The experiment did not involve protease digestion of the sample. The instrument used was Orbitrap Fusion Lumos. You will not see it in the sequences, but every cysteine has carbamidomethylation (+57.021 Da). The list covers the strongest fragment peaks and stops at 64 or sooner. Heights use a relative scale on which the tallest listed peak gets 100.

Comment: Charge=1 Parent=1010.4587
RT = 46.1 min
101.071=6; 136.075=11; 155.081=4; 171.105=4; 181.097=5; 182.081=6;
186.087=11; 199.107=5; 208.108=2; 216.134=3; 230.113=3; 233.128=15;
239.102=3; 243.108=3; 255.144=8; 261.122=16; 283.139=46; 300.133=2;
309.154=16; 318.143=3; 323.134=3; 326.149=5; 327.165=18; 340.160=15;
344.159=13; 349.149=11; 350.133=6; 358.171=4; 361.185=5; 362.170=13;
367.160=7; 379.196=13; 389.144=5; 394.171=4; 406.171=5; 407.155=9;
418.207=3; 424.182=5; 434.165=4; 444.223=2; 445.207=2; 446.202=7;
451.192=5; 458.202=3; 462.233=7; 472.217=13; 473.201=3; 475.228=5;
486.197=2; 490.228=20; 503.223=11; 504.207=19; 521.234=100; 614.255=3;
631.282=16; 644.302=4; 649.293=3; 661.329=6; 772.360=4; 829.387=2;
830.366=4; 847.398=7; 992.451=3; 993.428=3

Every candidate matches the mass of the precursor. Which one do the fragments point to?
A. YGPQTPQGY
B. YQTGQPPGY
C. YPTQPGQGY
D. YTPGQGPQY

C

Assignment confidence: firm
Assignments:
y1 182.081
y2 239.102
y3 367.160
y4 424.182
y5 521.234
y6 649.293
y8 847.398
b2 261.122
b3 362.170
b4 490.228
b6 644.302
b7 772.360
b8 829.387
y3-H2O 349.149
y4-H2O 406.171
y4-NH3 407.155
y5-NH3 504.207
y8-NH3 830.366
b4-H2O 472.217
b4-NH3 473.201
a2 233.128
a4 462.233
parent-H2O 992.451
parent-NH3 993.428
int. PG 155.081
int. PT-H2O 181.097
int. GQ 186.087
int. PT 199.107
int. TQ 230.113
int. GQG 243.108
int. QPG 283.139
int. PTQ-H2O 309.154
int. PTQ 327.165
int. PGQG 340.160
Imm-Q 101.071
Imm-Y 136.075